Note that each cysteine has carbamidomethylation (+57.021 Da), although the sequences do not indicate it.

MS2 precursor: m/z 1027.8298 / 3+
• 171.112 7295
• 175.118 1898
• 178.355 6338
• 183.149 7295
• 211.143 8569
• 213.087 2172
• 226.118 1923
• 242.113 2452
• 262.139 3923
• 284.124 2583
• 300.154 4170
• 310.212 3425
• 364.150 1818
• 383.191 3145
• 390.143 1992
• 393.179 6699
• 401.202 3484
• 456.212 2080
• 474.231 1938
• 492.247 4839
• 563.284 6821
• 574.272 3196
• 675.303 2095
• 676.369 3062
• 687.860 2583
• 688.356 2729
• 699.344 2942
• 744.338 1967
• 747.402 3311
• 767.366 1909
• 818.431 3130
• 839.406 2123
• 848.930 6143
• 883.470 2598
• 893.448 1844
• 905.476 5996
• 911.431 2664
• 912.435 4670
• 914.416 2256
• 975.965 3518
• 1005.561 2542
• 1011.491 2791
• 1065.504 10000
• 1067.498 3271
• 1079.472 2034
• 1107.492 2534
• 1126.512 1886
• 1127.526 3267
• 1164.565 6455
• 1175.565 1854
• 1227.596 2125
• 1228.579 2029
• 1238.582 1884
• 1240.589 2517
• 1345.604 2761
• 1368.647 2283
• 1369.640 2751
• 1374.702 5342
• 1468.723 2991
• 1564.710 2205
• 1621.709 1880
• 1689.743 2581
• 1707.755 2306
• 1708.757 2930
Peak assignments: y2 +DK (262.139) | y3 +M (393.179) | y4 +V (492.247) | y5 +A (563.284) | y6 +I (676.369) | y7 +A (747.402) | y9 +SA (905.476) | y10 +C (1065.504) | y11 +V (1164.565) | y13 +PL (1374.702) | y13++ (687.860) | b2 +VA (171.112) | b3 +E (300.154) | b4 +T (401.202) | b13 (1345.604) | b17 (1707.755) | y4-H2O (474.231) | y11-NH3++ (574.272) | b4-H2O (383.191) | b17-H2O (1689.743) | internal PL-CO (183.149) | internal PL (211.143) | internal GSP (242.113) | internal PLV (310.212) | internal CSAA (390.143) | y13++ M+1 (688.356) | b17 M+1 (1708.757)
Candidate peptides: {"VAETINYGDHGSTFAGSPLVCSAAIAVMDK": "very high, 99%"}
PTMs: only the fixed ones; Chemical formula: C133H209N35O45S2; Calculated mass: 3080.4583 Da; Error: +3.0 ppm; Explained intensity: 55%; Backbone bonds with an ion: 14 of 29; Precursor neutral mass: 3080.468 Da; Order taken from the database: V1-A2, I5-T13, F14-S17, P18-L19, S22-A23, D29-K30

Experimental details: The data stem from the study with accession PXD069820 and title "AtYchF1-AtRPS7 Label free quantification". The biological material was derived from Arabidopsis thaliana. Sample conditions: material: whole seedlings; time: 11 days old. The protein sample was treated with trypsin for digestion. Measured on Orbitrap Fusion Lumos (HCD).